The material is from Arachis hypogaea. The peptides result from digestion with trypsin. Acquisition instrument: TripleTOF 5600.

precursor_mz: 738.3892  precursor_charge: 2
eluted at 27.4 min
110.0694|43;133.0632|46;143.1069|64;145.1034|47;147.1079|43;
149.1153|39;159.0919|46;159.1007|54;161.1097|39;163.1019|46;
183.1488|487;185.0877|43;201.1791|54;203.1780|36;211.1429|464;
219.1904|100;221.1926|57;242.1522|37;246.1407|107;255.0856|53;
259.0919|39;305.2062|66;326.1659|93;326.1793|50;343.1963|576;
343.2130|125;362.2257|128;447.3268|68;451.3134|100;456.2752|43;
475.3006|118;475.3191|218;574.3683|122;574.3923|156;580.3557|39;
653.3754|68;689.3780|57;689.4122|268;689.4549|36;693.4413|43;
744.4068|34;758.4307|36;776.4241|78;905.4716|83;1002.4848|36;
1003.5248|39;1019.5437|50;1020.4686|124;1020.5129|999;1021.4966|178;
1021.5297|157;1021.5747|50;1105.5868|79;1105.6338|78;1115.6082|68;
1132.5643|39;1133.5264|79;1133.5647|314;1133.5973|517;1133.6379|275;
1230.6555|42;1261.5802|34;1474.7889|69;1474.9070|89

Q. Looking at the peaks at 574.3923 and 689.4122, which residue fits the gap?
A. Delta = 115.0199; match: aspartate (D) (residue mass 115.0269).

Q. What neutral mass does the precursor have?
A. 1474.764 Da. Working: subtract the proton mass 1.00728 from the m/z, then multiply by 2.

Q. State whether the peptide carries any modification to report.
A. Yes, this peptide carries an iTRAQ 8-plex tag on the N-terminus.

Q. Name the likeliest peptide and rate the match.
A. [+304.2054]-GIVDSEDLPLN
Est. probability: 99%
Competing matches: none in contention

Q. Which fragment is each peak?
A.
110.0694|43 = ?;133.0632|46 = y1;143.1069|64 = ?;145.1034|47 = ?;147.1079|43 = ?;
149.1153|39 = ?;159.0919|46 = ?;159.1007|54 = ?;161.1097|39 = ?;163.1019|46 = ?;
183.1488|487 = int(LP-CO);185.0877|43 = ?;201.1791|54 = ?;203.1780|36 = ?;211.1429|464 = int(LP);
219.1904|100 = ?;221.1926|57 = ?;242.1522|37 = ?;246.1407|107 = y2;255.0856|53 = ?;
259.0919|39 = ?;305.2062|66 = ?;326.1659|93 = y3-NH3;326.1793|50 = ?;343.1963|576 = y3;
343.2130|125 = ?;362.2257|128 = ?;447.3268|68 = a2;451.3134|100 = ?;456.2752|43 = y4;
475.3006|118 = ?;475.3191|218 = b2;574.3683|122 = ?;574.3923|156 = b3;580.3557|39 = ?;
653.3754|68 = ?;689.3780|57 = ?;689.4122|268 = b4;689.4549|36 = ?;693.4413|43 = ?;
744.4068|34 = ?;758.4307|36 = b5-H2O;776.4241|78 = ?;905.4716|83 = b6;1002.4848|36 = b7-H2O;
1003.5248|39 = ?;1019.5437|50 = ?;1020.4686|124 = ?;1020.5129|999 = b7;1021.4966|178 = ?;
1021.5297|157 = ?;1021.5747|50 = ?;1105.5868|79 = ?;1105.6338|78 = ?;1115.6082|68 = b8-H2O;
1132.5643|39 = ?;1133.5264|79 = ?;1133.5647|314 = ?;1133.5973|517 = b8;1133.6379|275 = ?;
1230.6555|42 = b9;1261.5802|34 = ?;1474.7889|69 = ?;1474.9070|89 = ?

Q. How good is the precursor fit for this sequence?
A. m/z calculated: 738.3984. Resulting error: -12.4 ppm.

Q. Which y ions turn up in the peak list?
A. y1, y2, y3 and y4.

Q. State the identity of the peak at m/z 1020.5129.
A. The peak at m/z 1020.5129 is b7: the first 7 residues (GIVDSED), charge 1+.

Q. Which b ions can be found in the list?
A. b2, b3, b4, b6, b7, b8 and b9.